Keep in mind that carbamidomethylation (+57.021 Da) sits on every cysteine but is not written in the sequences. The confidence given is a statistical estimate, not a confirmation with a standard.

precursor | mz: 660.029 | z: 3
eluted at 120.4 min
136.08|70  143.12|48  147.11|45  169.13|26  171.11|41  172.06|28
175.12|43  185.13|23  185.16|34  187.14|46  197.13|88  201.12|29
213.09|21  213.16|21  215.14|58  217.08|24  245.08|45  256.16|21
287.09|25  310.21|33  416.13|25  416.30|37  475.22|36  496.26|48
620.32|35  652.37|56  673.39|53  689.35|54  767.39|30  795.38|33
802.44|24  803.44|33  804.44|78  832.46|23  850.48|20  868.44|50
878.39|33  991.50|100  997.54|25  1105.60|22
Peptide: LLRPGDPTFLTFSGETVK
Estimated probability: 90%
Close rivals: none
Calculated mass: 1977.0571 Da
Share of listed intensity explained: 18%
Organism: Sparus aurata
Order taken from the database: L1-D6, P7-T8, S13-V17
Interpreted peaks:
mz,ion
147.11,y1
620.32,y6
767.39,y7
868.44,y8
652.37,b6
850.48,b8
997.54,b9
832.46,b8-H2O

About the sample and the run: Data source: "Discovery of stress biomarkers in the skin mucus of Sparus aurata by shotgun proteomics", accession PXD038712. Sample species: Sparus aurata. Conditions of this sample: material: skin mucus; treatment: hypoxia. Peptides were generated by digestion with trypsin. The data come from Q Exactive.